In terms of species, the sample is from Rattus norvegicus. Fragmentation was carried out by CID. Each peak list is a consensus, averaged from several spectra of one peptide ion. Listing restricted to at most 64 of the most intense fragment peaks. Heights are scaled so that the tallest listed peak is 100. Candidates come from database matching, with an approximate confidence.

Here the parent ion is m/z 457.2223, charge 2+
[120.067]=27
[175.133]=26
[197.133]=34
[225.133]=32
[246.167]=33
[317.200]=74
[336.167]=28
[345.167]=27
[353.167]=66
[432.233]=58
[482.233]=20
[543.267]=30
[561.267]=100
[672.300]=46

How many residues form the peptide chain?
8 amino acid residues.

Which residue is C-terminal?
Arginine (R).

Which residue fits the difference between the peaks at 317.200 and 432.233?
The distance between the peaks is 115.033, which fits the residue mass of aspartate (D), 115.027.

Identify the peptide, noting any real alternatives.
Q[Gln->pyro-Glu]LQEDAAR
P(correct): 0.99

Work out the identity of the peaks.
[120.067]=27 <?>
[175.133]=26 <?>
[197.133]=34 <a2>
[225.133]=32 <b2>
[246.167]=33 <y2>
[317.200]=74 <y3>
[336.167]=28 <b3-NH3>
[345.167]=27 <y6(2+)>
[353.167]=66 <?>
[432.233]=58 <y4>
[482.233]=20 <b4>
[543.267]=30 <y5-H2O>
[561.267]=100 <y5>
[672.300]=46 <y6-NH3>

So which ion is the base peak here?
The peak at m/z 561.267 belongs to y5, i.e. the last 5 residues (EDAAR), charge 1+.

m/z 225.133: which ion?
The annotation at m/z 225.133 is b2, which stands for the first 2 residues (QL), charge 1+.